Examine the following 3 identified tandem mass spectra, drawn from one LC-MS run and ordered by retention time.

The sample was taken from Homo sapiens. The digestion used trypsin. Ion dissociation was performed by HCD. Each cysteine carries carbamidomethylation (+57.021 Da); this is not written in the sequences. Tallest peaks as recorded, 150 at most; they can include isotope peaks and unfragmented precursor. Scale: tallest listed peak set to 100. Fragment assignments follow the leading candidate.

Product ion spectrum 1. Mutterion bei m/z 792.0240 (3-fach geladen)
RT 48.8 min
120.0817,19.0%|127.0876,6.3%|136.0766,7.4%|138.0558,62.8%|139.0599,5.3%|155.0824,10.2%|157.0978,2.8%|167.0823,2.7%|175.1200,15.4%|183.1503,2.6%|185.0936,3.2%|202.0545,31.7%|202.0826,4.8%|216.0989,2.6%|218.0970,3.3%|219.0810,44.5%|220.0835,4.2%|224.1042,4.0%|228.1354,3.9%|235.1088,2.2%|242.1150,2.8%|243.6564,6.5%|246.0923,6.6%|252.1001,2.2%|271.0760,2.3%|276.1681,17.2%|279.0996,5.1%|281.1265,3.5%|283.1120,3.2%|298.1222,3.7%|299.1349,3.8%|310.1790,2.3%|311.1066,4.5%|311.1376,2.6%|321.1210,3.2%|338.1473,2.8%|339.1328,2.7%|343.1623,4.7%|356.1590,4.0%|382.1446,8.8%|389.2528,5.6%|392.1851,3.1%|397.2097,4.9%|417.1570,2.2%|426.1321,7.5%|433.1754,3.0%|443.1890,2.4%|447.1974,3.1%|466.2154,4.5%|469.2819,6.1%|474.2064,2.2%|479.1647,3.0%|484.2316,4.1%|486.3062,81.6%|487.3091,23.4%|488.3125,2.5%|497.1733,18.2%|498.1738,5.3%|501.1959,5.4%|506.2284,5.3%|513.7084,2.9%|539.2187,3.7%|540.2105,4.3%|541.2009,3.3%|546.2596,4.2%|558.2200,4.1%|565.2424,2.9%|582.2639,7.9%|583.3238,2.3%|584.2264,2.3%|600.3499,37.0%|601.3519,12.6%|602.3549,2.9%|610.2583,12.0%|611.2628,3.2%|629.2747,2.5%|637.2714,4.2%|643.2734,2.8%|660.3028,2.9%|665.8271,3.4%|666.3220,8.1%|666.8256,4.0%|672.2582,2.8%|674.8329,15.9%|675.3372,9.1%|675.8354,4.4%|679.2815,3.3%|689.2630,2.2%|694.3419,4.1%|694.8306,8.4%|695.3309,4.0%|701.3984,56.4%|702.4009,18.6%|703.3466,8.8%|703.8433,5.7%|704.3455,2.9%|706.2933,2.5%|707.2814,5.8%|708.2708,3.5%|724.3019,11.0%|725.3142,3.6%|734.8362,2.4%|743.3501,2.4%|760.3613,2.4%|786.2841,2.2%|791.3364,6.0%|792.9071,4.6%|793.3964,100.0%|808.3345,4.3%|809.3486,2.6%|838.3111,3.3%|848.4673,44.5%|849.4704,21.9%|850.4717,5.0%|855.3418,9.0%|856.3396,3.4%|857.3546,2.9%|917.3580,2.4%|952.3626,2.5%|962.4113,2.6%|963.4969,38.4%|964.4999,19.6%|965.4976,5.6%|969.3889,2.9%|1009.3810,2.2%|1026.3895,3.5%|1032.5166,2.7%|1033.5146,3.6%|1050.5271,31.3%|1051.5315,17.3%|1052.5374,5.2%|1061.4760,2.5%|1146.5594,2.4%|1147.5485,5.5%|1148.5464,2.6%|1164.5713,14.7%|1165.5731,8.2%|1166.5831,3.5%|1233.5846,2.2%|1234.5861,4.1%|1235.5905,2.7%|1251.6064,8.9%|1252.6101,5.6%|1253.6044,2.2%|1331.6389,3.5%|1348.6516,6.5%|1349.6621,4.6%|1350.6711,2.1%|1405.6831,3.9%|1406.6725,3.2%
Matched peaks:
mz,ion
486.31,y4
701.40,y6
219.08,b2
848.47,y7
963.50,y8
600.35,y5
1050.53,y9
487.31,y4 iso1
849.47,y7 iso1
964.50,y8 iso1
120.08,imm(F)
702.40,y6 iso1
497.17,b4
1051.53,y9 iso1
276.17,y2
674.83,y12++
175.12,y1
1164.57,y10
601.35,y5 iso1
610.26,b5
724.30,b6
155.08,b2-CH4SO
675.34,y12++ iso1
855.34,b7
1251.61,y11
382.14,b3
703.35,y13++
694.83,y13-NH3++
1165.57,y10 iso1
666.32,y12-NH3++
582.26,a5
426.13,int M[Oxidation]YD
136.08,imm(Y)
246.09,int NM
243.66,y4++
1348.65,y12
469.28,y4-NH3
707.28,b6-NH3
703.84,y13++ iso1
965.50,y8 iso2
1252.61,y11 iso1
389.25,y3
1147.55,y10-NH3
501.20,int PSNSD
498.17,b4 iso1
506.23,int YDLN
1052.54,y9 iso2
279.10,int YD
850.47,y7 iso2
202.08,int SN
343.16,int DLN
1349.66,y12 iso1
311.11,int M[Oxidation]Y
675.84,y12++ iso2
220.08,b2 iso1
546.26,b5-CH4SO
1234.59,y11-NH3
694.34,y13-H2O++
666.83,y12-NH3++ iso1
695.33,y13-NH3++ iso1
224.10,int GPS-H2O
356.16,int NGPS
228.14,int LN
1405.68,y13
299.13,int PSN
539.22,int M[Oxidation]YDL
281.13,int PSN-H2O
1331.64,y12-NH3
1166.58,y10 iso2
856.34,b7 iso1
665.83,y12-H2O++
838.31,b7-NH3
218.10,int NM-CO
185.09,int PS
611.26,b5 iso1
283.11,int M[Oxidation]Y-CO
392.19,int YDL
433.18,b4-CH4SO
479.16,b4-H2O
602.35,y5 iso2
704.35,y13++ iso2
660.30,b6-CH4SO
969.39,b8
242.12,int GPS
157.10,int PS-CO
1032.52,y9-H2O
167.08,int PS-H2O
1235.59,y11-NH3 iso1
962.41,b9-CH4SO
216.10,int TN
1148.55,y10-NH3 iso1
706.29,b6-H2O
952.36,b8-NH3
488.31,y4 iso2
1146.56,y10-H2O
760.36,y14++
583.32,y5-NH3
1233.58,y11-H2O
1253.60,y11 iso2
474.21,int DLNM
417.16,int NMNG
1009.38,b9-NH3
1350.67,y12 iso2
Candidates, best first:
  AM[Oxidation]YDLNMNGPSNSDFTNPLTR (99%)
Calculated monoisotopic mass: 2373.0365 Da; Mass error: +5.7 ppm; Explained intensity: 73%; Order not fixed by the main ion series: A1-M2

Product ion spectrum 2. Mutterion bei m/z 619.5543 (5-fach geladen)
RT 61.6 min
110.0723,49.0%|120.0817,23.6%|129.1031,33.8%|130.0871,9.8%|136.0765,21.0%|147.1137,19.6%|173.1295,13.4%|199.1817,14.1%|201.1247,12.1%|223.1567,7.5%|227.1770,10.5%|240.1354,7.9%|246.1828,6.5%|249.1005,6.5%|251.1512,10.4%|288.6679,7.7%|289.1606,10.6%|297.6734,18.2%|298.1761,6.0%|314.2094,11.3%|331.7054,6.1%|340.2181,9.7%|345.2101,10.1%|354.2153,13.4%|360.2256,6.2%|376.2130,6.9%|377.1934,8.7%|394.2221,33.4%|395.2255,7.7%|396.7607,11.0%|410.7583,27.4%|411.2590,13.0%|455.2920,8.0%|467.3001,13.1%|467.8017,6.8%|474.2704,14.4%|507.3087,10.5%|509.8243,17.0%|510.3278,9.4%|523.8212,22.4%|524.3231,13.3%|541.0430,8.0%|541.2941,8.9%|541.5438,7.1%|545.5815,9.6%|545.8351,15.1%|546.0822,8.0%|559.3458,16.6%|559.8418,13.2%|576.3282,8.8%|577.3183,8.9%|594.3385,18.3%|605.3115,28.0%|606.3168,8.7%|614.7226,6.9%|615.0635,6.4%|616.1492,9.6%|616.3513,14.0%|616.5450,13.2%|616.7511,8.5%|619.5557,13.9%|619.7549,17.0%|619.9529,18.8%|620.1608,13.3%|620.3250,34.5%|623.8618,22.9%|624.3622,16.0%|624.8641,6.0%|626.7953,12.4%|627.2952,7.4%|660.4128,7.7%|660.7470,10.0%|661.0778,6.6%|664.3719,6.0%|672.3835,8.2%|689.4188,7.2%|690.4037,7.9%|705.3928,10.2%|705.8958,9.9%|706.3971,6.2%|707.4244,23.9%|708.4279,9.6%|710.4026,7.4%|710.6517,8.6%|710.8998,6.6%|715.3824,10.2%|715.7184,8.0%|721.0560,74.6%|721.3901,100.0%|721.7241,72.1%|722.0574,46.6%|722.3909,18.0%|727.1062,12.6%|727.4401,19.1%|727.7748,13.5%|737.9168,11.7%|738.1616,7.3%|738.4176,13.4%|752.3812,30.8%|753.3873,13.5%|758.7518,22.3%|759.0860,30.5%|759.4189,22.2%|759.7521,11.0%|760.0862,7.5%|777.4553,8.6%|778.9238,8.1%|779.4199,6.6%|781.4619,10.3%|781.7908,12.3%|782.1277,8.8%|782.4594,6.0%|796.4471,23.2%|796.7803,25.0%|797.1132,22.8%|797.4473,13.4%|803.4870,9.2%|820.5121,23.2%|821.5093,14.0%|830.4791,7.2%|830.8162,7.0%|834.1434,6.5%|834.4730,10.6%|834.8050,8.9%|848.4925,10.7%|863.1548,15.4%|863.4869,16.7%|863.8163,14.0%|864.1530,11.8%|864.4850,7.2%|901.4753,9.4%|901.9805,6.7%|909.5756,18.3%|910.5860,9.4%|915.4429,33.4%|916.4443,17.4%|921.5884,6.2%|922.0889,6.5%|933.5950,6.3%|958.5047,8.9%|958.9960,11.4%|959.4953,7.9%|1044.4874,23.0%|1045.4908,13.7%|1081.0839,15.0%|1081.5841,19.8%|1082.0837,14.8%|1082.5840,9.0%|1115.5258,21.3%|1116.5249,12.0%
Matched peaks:
mz,ion
721.39,y18+++ iso1
721.06,y18+++
721.72,y18+++ iso2
110.07,imm(H)
722.06,y18+++ iso3
129.10,y1-H2O
394.22,b3
915.44,y7
752.38,y6
759.09,y19+++ iso1
605.31,y5
410.76,b7++
796.78,y20+++ iso1
707.42,b6
120.08,imm(F)
796.45,y20+++
820.51,b7
1044.49,y8
797.11,y20+++ iso2
758.75,y19+++
759.42,y19+++ iso2
1115.53,y9
136.08,imm(Y)
1081.58,y18++ iso1
147.11,y1
727.44,b19+++ iso1
619.95,p^5 iso2
594.34,b5
297.67,b5++
916.44,y7 iso1
619.75,p^5 iso1
863.49,y22+++ iso1
863.15,y22+++
1081.08,y18++
1082.08,y18++ iso2
474.27,y4
199.18,int IL-CO
821.51,b7 iso1
616.35,p-NH3^5 iso1
863.82,y22+++ iso2
619.56,p^5
1045.49,y8 iso1
727.77,b19+++ iso2
753.39,y6 iso1
354.22,b6++
797.45,y20+++ iso3
173.13,int IS-CO
467.30,b8++
411.26,b7++ iso1
727.11,b19+++
626.80,y10++
781.79,b20+++ iso1
201.12,int IS
1116.52,y9 iso1
864.15,y22+++ iso3
314.21,int ISI
759.75,y19+++ iso3
289.16,b5-NH3++
834.47,y21+++ iso1
507.31,b4
227.18,int IL
251.15,int HI
781.46,b20+++
345.21,b6-H2O++
660.75,b17+++ iso1
130.09,y1-NH3
708.43,b6 iso1
616.15,p-NH3^5
803.49,b7-NH3
1082.58,y18++ iso3
577.32,b5-NH3
834.81,y21+++ iso2
576.33,b5-H2O
782.13,b20+++ iso2
377.19,b3-NH3
606.32,y5 iso1
690.40,b6-NH3
240.14,b2-NH3
288.67,b5-H2O++
395.23,b3 iso1
660.41,b17+++
223.16,int HI-CO
627.30,y10++ iso1
689.42,b6-H2O
830.48,b21+++
830.82,b21+++ iso1
614.72,b16+++
376.21,b3-H2O
467.80,b8++ iso1
661.08,b17+++ iso2
834.14,y21+++
922.09,b16++ iso1
246.18,y2
933.60,b8
921.59,b16++
360.23,y3
782.46,b20+++ iso3
298.18,b5++ iso1
Candidates, best first:
  KQHISILLPKVRLALMHAEYFMNNVK (99%)
Calculated monoisotopic mass: 3092.7144 Da; Mass error: +6.7 ppm; Explained intensity: 74%; Order not fixed by the main ion series: K1-H3, P9-M16

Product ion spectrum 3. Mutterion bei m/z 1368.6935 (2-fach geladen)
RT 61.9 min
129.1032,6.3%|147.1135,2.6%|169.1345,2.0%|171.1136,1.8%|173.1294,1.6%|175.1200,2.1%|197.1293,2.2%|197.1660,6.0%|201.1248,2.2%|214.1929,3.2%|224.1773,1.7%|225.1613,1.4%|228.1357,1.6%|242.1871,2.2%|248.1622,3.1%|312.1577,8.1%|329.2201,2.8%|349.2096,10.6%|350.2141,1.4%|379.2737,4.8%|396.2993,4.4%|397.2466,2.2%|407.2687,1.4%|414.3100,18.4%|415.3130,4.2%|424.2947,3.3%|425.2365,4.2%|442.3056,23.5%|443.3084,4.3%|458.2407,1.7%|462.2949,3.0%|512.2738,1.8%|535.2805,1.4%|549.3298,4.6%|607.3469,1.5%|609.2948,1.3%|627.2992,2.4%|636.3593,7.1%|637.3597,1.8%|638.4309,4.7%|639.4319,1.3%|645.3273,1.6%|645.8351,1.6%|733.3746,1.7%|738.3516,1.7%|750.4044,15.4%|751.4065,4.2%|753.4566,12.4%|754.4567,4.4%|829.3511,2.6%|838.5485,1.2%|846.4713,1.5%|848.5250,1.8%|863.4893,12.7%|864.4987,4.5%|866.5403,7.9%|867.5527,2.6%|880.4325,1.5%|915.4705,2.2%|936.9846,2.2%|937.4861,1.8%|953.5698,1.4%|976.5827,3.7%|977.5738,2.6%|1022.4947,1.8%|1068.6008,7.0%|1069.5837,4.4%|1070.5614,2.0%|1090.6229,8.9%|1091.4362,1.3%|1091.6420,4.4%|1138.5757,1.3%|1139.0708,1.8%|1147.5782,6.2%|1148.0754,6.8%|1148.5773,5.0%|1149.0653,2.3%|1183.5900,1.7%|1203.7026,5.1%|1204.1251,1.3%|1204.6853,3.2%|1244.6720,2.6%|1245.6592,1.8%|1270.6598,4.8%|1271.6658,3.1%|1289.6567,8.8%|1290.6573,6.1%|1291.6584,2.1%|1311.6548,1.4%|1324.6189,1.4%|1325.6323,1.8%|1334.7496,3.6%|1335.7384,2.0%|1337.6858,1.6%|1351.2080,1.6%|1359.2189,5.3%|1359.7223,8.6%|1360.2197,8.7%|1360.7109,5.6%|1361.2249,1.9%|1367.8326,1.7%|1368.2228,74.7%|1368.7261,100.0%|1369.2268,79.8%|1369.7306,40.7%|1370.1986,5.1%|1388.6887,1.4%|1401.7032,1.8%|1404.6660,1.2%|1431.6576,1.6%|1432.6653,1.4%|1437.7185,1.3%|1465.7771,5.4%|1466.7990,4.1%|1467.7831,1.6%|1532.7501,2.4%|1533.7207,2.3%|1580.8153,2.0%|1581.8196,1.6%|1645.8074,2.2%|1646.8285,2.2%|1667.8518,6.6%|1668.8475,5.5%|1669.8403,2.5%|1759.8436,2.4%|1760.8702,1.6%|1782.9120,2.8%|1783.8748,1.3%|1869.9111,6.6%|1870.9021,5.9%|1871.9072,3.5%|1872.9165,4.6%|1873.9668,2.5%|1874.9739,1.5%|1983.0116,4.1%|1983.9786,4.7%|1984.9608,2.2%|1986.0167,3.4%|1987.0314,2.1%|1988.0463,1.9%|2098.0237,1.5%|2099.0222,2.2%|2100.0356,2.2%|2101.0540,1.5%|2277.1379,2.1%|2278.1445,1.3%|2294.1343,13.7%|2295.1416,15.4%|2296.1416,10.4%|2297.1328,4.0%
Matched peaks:
mz,ion
1368.73,p++ iso1
1369.23,p++ iso2
1368.22,p++
1369.73,p++ iso3
442.31,b4
414.31,a4
750.40,y7
2295.14,y21 iso1
2294.13,y21
863.49,y8
753.46,b7
349.21,y3
2296.14,y21 iso2
1090.62,y10
1360.22,p-H2O++ iso2
1359.72,p-H2O++ iso1
312.16,int PVD
866.54,b8
636.36,y6
1068.60,b10
1148.08,y21++ iso1
1667.85,y15
1869.91,y17
129.10,y1-H2O
1147.58,y21++
1870.90,y17 iso1
1360.71,p-H2O++ iso3
1668.85,y15 iso1
1465.78,y13
1359.22,p-H2O++
1203.70,y11
1148.58,y21++ iso2
1270.66,b12
638.43,b6
549.33,y5
1872.92,y17 iso3
864.50,y8 iso1
754.46,b7 iso1
443.31,b4 iso1
415.31,a4 iso1
751.41,y7 iso1
1983.01,y18
2297.13,y21 iso3
976.58,y9
1334.75,y12
1871.91,y17 iso2
1986.02,b18
424.29,b4-H2O
214.19,a2
248.16,y2
1271.67,b12 iso1
462.29,y4
329.22,b3
147.11,y1
1669.84,y15 iso2
1532.75,b14
1759.84,b16
627.30,int PVDISD
1645.81,b15
397.25,int SIPV
242.19,b2
2099.02,y19 iso1
197.13,int PV
201.12,int IS
936.98,b17++
2100.04,y19 iso2
1987.03,b18 iso1
2277.14,y21-NH3
169.13,int PV-CO
1580.82,y14
1988.05,b18 iso2
1139.07,y21-H2O++ iso1
937.49,b17++ iso1
1401.70,b13
848.53,b8-H2O
512.27,int PVDIS
637.36,y6 iso1
733.37,y7-NH3
224.18,b2-H2O
173.13,int IS-CO
228.14,int LN
1581.82,y14 iso1
880.43,b16++
2098.02,y19
2101.05,y19 iso3
846.47,y8-NH3
350.21,y3 iso1
225.16,b2-NH3
953.57,b9
2278.14,y21-NH3 iso1
1138.58,y21-H2O++
1204.13,y22++
639.43,b6 iso1
838.55,a8
Candidates, best first:
  KISIPVDISDSDMMLNIINSSITTK as its M+1 isotope (90%)
Calculated monoisotopic mass: 2734.4133 Da; Explained intensity: 84%; Order not fixed by the main ion series: K1-I2, P5-V6